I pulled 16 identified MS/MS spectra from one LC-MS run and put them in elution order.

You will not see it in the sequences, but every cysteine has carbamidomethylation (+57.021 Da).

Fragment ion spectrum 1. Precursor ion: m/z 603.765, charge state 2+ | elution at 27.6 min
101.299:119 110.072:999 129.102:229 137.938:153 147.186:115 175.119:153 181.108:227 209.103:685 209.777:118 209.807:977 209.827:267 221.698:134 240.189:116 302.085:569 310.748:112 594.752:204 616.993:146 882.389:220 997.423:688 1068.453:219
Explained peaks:
110.07 Imm-H
175.12 y1
181.11 a2
209.10 b2
594.75 prec-NH3²⁺
882.39 y8
997.42 y9
1068.45 y10
Top hit: HADESGFSAER as its M+1 isotope
Est. probability: 0.90
Measured neutral mass: 1205.515 Da (M+1 peak)

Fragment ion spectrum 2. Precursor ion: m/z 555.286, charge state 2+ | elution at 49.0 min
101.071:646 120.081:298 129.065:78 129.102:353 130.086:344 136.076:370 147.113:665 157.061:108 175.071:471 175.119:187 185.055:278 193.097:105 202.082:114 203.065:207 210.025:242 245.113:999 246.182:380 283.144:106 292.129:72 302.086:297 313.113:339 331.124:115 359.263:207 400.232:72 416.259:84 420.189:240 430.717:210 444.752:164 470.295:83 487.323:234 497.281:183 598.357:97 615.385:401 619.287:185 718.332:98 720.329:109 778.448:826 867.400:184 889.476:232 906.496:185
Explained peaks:
101.07 Imm-Q
129.10 y1-H2O
130.09 y1-NH3
136.08 Imm-Y
147.11 y1
175.07 a2
185.06 b2-H2O
203.07 b2
246.18 y2
292.13 int QY
313.11 b3-H2O
331.12 b3
359.26 y3
420.19 int QYQ
470.30 y4-NH3
487.32 y4
497.28 y8²⁺
598.36 y5-NH3
615.39 y5
778.45 y6
889.48 y7-NH3
906.50 y7
Top hit: DSQYQQLVK as its M+1 isotope
Est. probability: 0.99
Measured neutral mass: 1108.557 Da (M+1 peak)

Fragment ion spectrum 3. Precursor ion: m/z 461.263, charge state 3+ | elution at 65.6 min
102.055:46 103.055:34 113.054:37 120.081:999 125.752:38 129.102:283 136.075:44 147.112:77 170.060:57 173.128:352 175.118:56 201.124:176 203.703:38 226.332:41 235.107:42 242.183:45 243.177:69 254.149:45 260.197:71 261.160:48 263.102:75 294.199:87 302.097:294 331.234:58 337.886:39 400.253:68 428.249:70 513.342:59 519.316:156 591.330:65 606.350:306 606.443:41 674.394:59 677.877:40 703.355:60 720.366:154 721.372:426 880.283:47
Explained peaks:
120.08 Imm-F
129.10 y1-H2O
147.11 y1
235.11 int FD-CO
242.18 b2
260.20 y2
261.16 int LF
263.10 int FD
331.23 y3
400.25 b4
513.34 b5
519.32 y5
606.35 y6
703.36 y7-H2O
721.37 y7
Top hit: LKGTLFDSSTALK as its M+1 isotope
Est. probability: 0.99
Measured neutral mass: 1380.767 Da (M+1 peak)

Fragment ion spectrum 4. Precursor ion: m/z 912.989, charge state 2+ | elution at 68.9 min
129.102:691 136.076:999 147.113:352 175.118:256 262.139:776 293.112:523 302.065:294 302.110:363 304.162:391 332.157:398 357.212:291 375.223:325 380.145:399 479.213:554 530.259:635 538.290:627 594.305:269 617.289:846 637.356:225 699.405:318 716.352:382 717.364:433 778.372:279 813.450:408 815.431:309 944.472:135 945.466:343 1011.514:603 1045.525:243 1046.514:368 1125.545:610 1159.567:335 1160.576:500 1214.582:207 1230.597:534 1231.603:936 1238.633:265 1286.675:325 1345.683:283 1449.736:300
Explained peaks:
129.10 y1-H2O
136.08 Imm-Y
147.11 y1
262.14 y2
357.21 b3
375.22 y3
538.29 y4
594.31 b10²⁺
637.36 y5
699.41 b6
813.45 b7
1011.51 y8
1125.55 y9
1238.63 y10
1286.68 b11
1449.74 b12
Top hit: KLDTQINPNYVYIDK as its M+1 isotope
Est. probability: 0.90
Measured neutral mass: 1823.963 Da (M+1 peak)

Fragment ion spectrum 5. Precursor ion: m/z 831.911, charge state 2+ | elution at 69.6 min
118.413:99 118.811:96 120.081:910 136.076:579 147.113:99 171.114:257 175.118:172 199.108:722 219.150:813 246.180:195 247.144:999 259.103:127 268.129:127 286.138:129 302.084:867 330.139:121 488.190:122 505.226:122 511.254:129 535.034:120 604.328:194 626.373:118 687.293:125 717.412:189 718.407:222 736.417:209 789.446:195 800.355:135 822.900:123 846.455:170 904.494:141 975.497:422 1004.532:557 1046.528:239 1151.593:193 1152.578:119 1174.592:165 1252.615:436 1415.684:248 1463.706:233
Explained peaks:
120.08 Imm-F
136.08 Imm-Y
147.11 y1
219.15 a2
246.18 y2
247.14 b2
511.25 b4
718.41 y7
789.45 y8
822.90 prec-NH3²⁺
1004.53 y10
1252.62 y12
1415.68 y13
Top hit: FVYTM(ox)TNAASTNVVK as its M+1 isotope
Est. probability: 0.99
Measured neutral mass: 1661.807 Da (M+1 peak)

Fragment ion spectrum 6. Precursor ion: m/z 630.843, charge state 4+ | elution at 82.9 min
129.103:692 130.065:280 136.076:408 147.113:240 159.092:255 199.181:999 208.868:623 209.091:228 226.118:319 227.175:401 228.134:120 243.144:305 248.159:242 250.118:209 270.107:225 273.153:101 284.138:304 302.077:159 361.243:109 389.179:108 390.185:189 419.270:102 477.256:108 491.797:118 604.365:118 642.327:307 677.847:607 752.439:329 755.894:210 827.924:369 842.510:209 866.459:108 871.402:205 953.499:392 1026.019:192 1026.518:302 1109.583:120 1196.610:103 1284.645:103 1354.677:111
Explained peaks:
129.10 y1-H2O
147.11 y1
159.09 Imm-W
199.18 a2
227.18 b2
228.13 int LN
243.14 int NK
248.16 y2
284.14 int PW
361.24 y3
477.26 y8²⁺
604.37 y5
642.33 y12²⁺
677.85 y13²⁺
752.44 b6
755.89 y15²⁺
827.92 y17²⁺
866.46 y7
953.50 y8
1026.02 y20²⁺
1026.52 y20²⁺ iso1
1109.58 y10
1196.61 y11
1354.68 y13
Top hit: LLNKPWIGSGVASSGVSFDKDLTK as its M+1 isotope
Est. probability: 0.99
Measured neutral mass: 2519.343 Da (M+1 peak)

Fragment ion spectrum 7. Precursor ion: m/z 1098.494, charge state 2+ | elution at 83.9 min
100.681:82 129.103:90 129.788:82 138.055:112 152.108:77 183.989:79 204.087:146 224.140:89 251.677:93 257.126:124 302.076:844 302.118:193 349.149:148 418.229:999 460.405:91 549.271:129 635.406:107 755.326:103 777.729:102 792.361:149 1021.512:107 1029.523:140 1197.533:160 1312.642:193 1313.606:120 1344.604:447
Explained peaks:
129.10 y1-H2O
257.13 int QQ
349.15 b3
418.23 y4
549.27 y5
792.36 y7
1197.53 y10
1344.60 y11
Top hit: YGQQFQVFNYQNEMPSSK as its M+1 isotope
Est. probability: 0.85
Measured neutral mass: 2194.973 Da (M+1 peak)

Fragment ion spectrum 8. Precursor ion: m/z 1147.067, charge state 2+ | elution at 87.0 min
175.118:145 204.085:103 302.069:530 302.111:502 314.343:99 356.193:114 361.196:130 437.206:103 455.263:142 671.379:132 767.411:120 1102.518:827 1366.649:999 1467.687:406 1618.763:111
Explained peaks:
175.12 y1
356.19 b4
455.26 b5
1102.52 y20-NH3²⁺
1366.65 y12
1467.69 y13
Top hit: AGVQVEQLTPQESMTNSVFAR as its M+1 isotope
Est. probability: 0.90
Measured neutral mass: 2292.119 Da (M+1 peak)

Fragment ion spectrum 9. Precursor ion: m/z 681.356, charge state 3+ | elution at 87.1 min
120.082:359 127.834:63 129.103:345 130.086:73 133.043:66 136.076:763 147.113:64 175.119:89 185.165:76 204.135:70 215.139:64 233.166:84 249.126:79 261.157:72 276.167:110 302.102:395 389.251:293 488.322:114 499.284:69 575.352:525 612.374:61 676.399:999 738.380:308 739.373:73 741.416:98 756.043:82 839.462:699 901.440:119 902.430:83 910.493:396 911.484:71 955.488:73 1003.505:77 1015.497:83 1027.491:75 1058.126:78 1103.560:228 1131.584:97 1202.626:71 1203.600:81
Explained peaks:
120.08 Imm-F
136.08 Imm-Y
175.12 y1
215.14 int LT
276.17 y2
389.25 y3
488.32 y4
499.28 b5
575.35 y5
612.37 b6
676.40 y6
741.42 b7
839.46 y7
910.49 y8
955.49 y17-H2O²⁺
1003.51 b9
1131.58 b10
Top hit: LKEAGIEFDQAYTSVLTR as its M+1 isotope
Est. probability: 0.95
Measured neutral mass: 2041.046 Da (M+1 peak)

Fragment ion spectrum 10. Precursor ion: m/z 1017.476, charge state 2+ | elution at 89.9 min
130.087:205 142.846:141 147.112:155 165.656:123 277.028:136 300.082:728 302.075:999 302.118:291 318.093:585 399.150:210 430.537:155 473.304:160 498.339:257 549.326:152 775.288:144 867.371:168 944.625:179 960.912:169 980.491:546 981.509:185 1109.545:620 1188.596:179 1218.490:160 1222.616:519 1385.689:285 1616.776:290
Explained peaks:
130.09 y1-NH3
147.11 y1
300.08 b3-H2O
318.09 b3
399.15 b4-H2O
473.30 y4
980.49 y8
1109.55 y9
1222.62 y10
1385.69 y11
1616.78 y14
Top hit: DDSVGSSYIESQYENVLK as its M+1 isotope
Est. probability: 0.90
Measured neutral mass: 2032.937 Da (M+1 peak)

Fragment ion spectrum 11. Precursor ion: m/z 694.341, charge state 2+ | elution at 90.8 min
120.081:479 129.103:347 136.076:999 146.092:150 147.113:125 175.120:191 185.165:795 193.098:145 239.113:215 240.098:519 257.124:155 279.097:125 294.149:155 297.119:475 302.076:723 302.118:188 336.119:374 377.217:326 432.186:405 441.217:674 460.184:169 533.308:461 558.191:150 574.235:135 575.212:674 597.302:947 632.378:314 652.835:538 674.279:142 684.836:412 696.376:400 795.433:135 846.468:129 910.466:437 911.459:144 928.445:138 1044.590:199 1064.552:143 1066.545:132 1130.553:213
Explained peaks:
120.08 Imm-F
129.10 y1-H2O
136.08 Imm-Y
147.11 y1
239.11 b2-H2O
240.10 b2-NH3
257.12 b2
279.10 int YD
294.15 y2
297.12 b3-NH3
336.12 int GYD
377.22 y3-CH4SO
441.22 y3
460.18 b4-NH3
533.31 y5-CH4SO
574.24 b5-H2O
575.21 b5-NH3
597.30 y5
632.38 y6-CH4SO
674.28 b6-NH3
684.84 prec-H2O²⁺
696.38 y6
795.43 y7
846.47 y8-CH4SO
910.47 y8
928.45 b9-H2O
1130.55 y10
Top hit: QQGYDVVGVFM(ox)K as its M+1 isotope
Est. probability: 0.99
Measured neutral mass: 1386.667 Da (M+1 peak)

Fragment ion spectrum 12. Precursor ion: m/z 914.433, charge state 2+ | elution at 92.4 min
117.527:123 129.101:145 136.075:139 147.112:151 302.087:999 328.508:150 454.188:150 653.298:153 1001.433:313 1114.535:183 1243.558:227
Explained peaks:
129.10 y1-H2O
136.08 Imm-Y
147.11 y1
454.19 b5-NH3
653.30 y5
1001.43 y8
1243.56 y10
Top hit: LAGNDIEISFNPDYMK as its M+1 isotope
Est. probability: 0.85
Measured neutral mass: 1826.851 Da (M+1 peak)

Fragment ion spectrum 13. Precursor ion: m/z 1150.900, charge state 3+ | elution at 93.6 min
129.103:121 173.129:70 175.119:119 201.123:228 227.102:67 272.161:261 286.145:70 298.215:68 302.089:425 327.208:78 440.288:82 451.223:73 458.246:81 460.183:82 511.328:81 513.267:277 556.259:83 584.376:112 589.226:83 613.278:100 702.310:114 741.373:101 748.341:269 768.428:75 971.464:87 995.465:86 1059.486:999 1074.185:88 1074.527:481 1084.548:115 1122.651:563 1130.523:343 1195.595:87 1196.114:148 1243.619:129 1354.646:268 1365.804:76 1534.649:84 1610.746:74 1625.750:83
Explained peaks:
175.12 y1
201.12 a2
440.29 int KPTL
513.27 int PETGK
556.26 b5
613.28 b6
741.37 b7
748.34 y6
1059.49 y9
1074.19 y29³⁺
1074.53 y29³⁺ iso1
1130.52 y10
1195.60 b22²⁺
1243.62 y11
1354.65 y24²⁺
Top hit: LDPETGKPTLNLNDKGSYFDLAPVDLGENCR as its M+2 isotope
Est. probability: 0.90
Measured neutral mass: 3449.678 Da (M+2 peak)

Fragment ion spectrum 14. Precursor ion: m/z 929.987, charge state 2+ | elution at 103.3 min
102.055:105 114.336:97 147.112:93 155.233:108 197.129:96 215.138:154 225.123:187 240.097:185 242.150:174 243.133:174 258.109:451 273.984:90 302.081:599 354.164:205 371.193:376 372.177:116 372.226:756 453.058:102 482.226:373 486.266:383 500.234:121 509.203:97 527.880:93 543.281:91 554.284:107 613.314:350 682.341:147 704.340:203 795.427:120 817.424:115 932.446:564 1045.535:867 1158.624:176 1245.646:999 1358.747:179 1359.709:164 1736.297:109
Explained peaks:
102.06 a1
147.11 y1
215.14 a2
225.12 b2-H2O
240.10 int EQ-H2O
242.15 int QL
243.13 b2
258.11 int EQ
354.16 b3-H2O
371.19 int LEQ
372.18 b3
372.23 y3
482.23 b4-H2O
486.27 y4
500.23 b4
613.31 b5
682.34 b6-H2O
704.34 y6
795.43 b7-H2O
817.42 y7
932.45 y8
1045.54 y9
1158.62 y10
1245.65 y11
1358.75 y12
Top hit: ELEQLSIIDLSMNPQK as its M+1 isotope
Est. probability: 0.99
Measured neutral mass: 1857.959 Da (M+1 peak)

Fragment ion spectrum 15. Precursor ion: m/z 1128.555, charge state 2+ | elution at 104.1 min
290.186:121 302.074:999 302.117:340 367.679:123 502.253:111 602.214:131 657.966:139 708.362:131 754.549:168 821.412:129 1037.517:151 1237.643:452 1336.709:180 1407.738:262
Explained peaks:
602.21 b6-H2O
708.36 y6
1037.52 y9
1237.64 y11
1336.71 y12
1407.74 y13
Top hit: EMSSGQEVAVSLSEIQTNFAK as its M+1 isotope
Est. probability: 0.90
Measured neutral mass: 2255.095 Da (M+1 peak)

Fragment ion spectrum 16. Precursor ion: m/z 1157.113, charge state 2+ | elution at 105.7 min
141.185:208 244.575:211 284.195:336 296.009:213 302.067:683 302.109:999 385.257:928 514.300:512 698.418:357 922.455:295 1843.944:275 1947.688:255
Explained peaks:
284.20 b3
385.26 y3
514.30 y4
698.42 y6
1843.94 y16
Top hit: GLIANPNCSTIQM(ox)VVALEPLR as its M+1 isotope
Est. probability: 0.90
Measured neutral mass: 2312.211 Da (M+1 peak)

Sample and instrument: The protease used was trypsin. MS/MS on Q Exactive HF, fragmentation by HCD.